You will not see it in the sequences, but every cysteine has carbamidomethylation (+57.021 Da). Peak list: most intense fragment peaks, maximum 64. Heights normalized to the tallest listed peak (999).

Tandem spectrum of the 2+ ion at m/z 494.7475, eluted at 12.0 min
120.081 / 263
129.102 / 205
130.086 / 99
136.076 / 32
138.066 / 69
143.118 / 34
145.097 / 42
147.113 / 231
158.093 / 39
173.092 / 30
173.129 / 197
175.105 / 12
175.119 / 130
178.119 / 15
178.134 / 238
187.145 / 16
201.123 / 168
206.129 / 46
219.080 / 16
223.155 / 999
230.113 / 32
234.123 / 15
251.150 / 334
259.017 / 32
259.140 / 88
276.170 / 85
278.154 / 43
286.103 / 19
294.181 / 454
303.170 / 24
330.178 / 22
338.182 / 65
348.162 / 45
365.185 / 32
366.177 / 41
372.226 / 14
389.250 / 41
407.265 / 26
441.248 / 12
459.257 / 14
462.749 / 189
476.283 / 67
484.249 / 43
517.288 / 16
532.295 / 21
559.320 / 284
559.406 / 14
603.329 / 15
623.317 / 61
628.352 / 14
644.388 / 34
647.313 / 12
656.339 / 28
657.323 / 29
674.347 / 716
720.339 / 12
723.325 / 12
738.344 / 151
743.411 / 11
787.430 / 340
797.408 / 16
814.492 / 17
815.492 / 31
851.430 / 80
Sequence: HIDM[Oxidation]SLTR (confident, 99%)
PTMs: oxidation on M4; Chemical formula: C40H69N13O14S; Share of listed intensity explained: 58%; Backbone bonds with an ion: 7 of 7; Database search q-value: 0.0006; Neutral mass: 987.480 Da
Marked peaks: y1-NH3 158.093, y1 175.119, a2 223.155, b2 251.150, y2-NH3 259.140, y2 276.170, a3 338.182, M[Oxidation]SL internal 348.162, b3 366.177, y3-NH3 372.226, y3 389.250, y4-NH3 459.257, prec-CH4SO(2+) 462.749, y4 476.283, y5-CH4SO 559.320, y5 623.317, y6-CH4SO 674.347, y6-H2O 720.339, y6 738.344, y7-CH4SO 787.430, y7 851.430

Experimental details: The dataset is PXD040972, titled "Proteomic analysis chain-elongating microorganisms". Peptides were generated by digestion with trypsin. Tandem mass spectra were obtained on Q Exactive by means of HCD fragmentation.